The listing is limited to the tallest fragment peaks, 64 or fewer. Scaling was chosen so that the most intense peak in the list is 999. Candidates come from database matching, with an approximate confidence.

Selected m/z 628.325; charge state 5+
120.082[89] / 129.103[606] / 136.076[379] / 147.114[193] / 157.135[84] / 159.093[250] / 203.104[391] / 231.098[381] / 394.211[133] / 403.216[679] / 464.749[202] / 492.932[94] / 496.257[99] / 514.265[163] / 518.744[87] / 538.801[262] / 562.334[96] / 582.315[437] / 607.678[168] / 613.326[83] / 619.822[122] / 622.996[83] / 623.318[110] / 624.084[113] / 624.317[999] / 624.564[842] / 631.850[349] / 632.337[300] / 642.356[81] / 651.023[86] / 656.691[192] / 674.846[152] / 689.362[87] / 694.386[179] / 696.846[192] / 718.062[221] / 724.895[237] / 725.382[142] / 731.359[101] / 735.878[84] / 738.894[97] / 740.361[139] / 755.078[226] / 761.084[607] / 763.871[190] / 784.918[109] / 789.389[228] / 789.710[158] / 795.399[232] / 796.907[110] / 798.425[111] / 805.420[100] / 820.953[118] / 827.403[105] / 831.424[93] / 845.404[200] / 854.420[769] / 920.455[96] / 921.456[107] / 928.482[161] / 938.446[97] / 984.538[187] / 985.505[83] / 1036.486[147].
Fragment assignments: immonium F at 120.08, immonium Y at 136.08, immonium W at 159.09, y(9)++ at 538.80, y(10)++ at 582.32, b(11)++ at 613.33, y(11)++ at 631.85, y(12)++ at 724.90, b(14)++ at 763.87, b(15)++ at 845.40, b(16)++ at 938.45
Peptide call: MTQKLTPRGPDDEGYWVSPHVAFGHRR (toss-up)

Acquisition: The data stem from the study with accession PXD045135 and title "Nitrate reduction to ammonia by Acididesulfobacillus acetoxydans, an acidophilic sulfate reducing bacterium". The sample comes from Acididesulfobacillus acetoxydans. Recorded for this sample: strain: DSM 29876; material: cells; medium: anoxic basal medium with glycerol and yeast extract; time: mid-exponential phase; treatment: sulfate as electron acceptor (20 mM sulfate). Protease: trypsin. These are HCD spectra acquired on Orbitrap Exploris 480.